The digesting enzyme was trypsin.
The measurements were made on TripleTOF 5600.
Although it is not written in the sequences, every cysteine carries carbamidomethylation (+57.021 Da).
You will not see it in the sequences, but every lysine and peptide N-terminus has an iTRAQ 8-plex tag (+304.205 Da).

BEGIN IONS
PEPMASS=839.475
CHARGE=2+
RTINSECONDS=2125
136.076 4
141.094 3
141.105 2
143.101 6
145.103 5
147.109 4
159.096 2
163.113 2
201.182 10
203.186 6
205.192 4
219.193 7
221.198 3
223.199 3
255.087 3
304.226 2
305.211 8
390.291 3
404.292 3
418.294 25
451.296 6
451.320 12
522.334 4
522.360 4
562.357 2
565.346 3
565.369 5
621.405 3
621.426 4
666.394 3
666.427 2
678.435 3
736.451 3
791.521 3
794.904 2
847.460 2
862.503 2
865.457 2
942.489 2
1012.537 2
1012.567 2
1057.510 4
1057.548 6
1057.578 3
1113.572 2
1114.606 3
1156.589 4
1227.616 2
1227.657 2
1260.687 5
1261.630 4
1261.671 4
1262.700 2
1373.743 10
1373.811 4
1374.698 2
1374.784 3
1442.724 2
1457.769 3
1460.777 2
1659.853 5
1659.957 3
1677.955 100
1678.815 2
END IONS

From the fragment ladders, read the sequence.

A precursor at m/z 839.475 with charge 2+ means a neutral mass of 1676.935 Da.

Starting from water plus a proton (19.018), the y series reads from the C-terminus:
y1 451.320: +432.302 = K(+304.21)
y2 522.360: +71.040 = A
y3 621.426: +99.066 = V
y4 736.451: +115.025 = D
y6 1012.567: +276.116 = a gap, perhaps E + F
y8 1260.687: +248.120 = a gap, perhaps F + T
MH+ exceeds the last y ion by 417.26, corresponding to L/I with the terminal +304.21

b series, reading in from the N-terminus, initial value a proton (1.007):
b1 418.294: +417.287 = L/I with the terminal +304.21
b2 565.369: +147.075 = F
b? 1057.548: +492.179 = residues left unassigned
b? 1227.657: +170.109 = a gap, perhaps A + V, or G + L/I
Taking water and the last b ion from MH+ leaves 432.28 = K(+304.21)

b 565.369 plus y 1012.567 differs from the neutral mass plus two protons by 101.01 = T

These singly charged ions give only part of the sequence: LFT{276.116}DVAK. Read L as L or I.

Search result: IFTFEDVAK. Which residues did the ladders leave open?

276.116 = FE (calculated 276.111)
Whole peptide: calculated 1676.960 Da, measured 1676.935.

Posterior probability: 99%
Peak identities: b(1) (418.294), y(1) (451.320), b(6) (1057.548), b(2) (565.369), y(8) (1260.687), y(2) (522.360), y(3) (621.426), y(4) (736.451), b(8) (1227.657), y(6) (1012.567)